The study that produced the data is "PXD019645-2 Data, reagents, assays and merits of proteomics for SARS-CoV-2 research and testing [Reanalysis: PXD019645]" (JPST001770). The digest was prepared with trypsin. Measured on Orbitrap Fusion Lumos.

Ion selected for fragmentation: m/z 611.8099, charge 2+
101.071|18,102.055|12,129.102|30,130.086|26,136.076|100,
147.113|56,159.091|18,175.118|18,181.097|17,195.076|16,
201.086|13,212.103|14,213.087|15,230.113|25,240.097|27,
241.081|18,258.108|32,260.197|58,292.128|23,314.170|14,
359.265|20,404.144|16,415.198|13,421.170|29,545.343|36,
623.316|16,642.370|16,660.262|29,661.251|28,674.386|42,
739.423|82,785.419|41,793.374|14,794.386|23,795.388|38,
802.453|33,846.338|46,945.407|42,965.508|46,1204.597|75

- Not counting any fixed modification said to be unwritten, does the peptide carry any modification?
  No.

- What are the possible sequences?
  QEYQEWVIK
Estimated confidence: near certain, 99%

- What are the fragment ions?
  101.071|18 a1,102.055|12 immonium E,129.102|30 y1-H2O,130.086|26 y1-NH3,136.076|100 immonium Y,
147.113|56 y1,159.091|18 immonium W,175.118|18 unassigned,181.097|17 unassigned,195.076|16 unassigned,
201.086|13 unassigned,212.103|14 unassigned,213.087|15 unassigned,230.113|25 a2,240.097|27 b2-H2O,
241.081|18 b2-NH3,258.108|32 b2,260.197|58 y2,292.128|23 internal-YQ,314.170|14 unassigned,
359.265|20 y3,404.144|16 b3-NH3,415.198|13 internal-EWV,421.170|29 b3,545.343|36 y4,
623.316|16 unassigned,642.370|16 unassigned,660.262|29 b5-H2O,661.251|28 b5-NH3,674.386|42 y5,
739.423|82 unassigned,785.419|41 y6-NH3,793.374|14 unassigned,794.386|23 unassigned,795.388|38 unassigned,
802.453|33 unassigned,846.338|46 b6-H2O,945.407|42 b7-H2O,965.508|46 y7,1204.597|75 unassigned

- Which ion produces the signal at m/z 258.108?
  m/z 258.108 corresponds to b2, i.e. the first 2 residues (QE), charge 1+.

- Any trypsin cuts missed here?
  None were missed.